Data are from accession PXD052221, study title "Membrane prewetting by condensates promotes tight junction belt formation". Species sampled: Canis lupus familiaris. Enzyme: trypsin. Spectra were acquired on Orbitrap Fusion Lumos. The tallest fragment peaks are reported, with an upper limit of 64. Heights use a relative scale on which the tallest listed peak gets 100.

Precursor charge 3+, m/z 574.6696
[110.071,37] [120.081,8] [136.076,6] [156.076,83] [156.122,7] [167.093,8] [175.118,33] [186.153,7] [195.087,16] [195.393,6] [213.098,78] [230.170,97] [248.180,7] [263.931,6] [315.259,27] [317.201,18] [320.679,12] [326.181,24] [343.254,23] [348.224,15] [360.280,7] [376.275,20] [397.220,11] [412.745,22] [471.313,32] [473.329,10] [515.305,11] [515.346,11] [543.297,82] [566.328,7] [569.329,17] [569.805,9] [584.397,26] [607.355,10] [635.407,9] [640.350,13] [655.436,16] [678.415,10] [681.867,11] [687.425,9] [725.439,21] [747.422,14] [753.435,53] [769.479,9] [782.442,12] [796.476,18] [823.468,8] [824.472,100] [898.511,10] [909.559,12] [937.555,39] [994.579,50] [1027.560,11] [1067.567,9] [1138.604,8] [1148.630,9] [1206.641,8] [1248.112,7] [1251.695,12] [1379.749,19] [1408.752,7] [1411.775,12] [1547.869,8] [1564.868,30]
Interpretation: (tmt)-IQLANEEYK(tmt)R
Posterior probability: 99%
Calculated monoisotopic mass: 1720.9878 Da
Mass error: -0.5 ppm
Explained intensity: 31%
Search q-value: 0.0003
Taxon: Canis lupus
Peak annotations:
y1: 175.118
y3++: 348.224
y4++: 412.745
y6: 1067.567
y7: 1138.604
y7++: 569.805
y8: 1251.695
y9: 1379.749
b1: 343.254
b2: 471.313
b3: 584.397
b4: 655.436
b5: 769.479
b6: 898.511
b7: 1027.560
b9: 1547.869
y2-NH3: 515.346
y3-NH3: 678.415
y9-NH3++: 681.867
a1: 315.259
imm(Y): 136.076
tag ion: 230.170